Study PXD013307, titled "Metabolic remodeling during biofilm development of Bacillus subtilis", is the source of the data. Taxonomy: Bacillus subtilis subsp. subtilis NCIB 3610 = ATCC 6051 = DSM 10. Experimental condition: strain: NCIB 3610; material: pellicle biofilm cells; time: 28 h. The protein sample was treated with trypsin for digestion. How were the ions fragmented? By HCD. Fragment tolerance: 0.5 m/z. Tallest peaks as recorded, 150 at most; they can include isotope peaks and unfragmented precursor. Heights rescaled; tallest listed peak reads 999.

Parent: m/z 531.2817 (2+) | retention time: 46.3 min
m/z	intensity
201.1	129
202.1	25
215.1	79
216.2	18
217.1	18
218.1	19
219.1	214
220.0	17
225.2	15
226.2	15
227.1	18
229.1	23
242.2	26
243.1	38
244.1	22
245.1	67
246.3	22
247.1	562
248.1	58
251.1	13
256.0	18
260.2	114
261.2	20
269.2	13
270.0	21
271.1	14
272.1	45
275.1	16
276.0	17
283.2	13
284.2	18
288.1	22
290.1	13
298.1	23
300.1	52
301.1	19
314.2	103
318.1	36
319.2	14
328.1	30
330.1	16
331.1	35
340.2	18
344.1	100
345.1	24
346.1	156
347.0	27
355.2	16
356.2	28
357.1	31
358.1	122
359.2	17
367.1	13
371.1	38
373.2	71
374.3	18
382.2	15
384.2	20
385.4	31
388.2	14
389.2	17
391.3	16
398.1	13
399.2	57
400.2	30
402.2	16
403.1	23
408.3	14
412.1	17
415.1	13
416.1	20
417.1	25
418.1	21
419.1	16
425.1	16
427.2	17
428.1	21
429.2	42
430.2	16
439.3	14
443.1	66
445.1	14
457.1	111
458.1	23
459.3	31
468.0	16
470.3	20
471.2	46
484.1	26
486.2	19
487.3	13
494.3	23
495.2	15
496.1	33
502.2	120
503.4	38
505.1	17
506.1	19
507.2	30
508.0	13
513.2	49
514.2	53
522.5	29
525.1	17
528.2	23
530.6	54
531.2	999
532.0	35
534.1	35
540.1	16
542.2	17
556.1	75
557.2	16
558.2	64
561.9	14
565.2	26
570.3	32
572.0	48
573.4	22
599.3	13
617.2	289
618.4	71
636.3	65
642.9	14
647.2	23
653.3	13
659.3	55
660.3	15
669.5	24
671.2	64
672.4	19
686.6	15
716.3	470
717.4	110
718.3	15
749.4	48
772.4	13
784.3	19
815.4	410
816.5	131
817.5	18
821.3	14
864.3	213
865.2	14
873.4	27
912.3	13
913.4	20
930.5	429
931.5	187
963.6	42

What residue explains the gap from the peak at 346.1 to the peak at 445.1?
The peaks are 99.0 apart, matching valine (V) with residue mass 99.1.

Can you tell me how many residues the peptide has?
Number of residues: 9.

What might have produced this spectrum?
  MDVVDELIK [confident]

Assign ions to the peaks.
247.1: b2, 716.3: y6, 930.5: y8, 815.4: y7, 617.2: y5, 219.1: a2, 931.5: y8 iso1, 346.1: b3, 816.5: y7 iso1, 502.2: y4, 260.2: y2, 717.4: y6 iso1, 618.4: y5 iso1, 373.2: y3, 671.2: b6-H2O, 503.4: y4 iso1, 318.1: a3, 328.1: b3-H2O, 672.4: b6-H2O iso1, 784.3: b7-H2O, 374.3: y3 iso1, 427.2: b4-H2O, 542.2: b5-H2O, 445.1: b4, 599.3: y5-H2O

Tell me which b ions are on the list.
b2, b3 and b4.

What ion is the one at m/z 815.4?
At m/z 815.4: y7, corresponding to the last 7 residues (VVDELIK), charge 1+.

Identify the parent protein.
Uncharacterized N-acetyltransferase YitH (yitH, O06743), residues 1 to 9.

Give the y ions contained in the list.
y2, y3, y4, y5, y6, y7 and y8.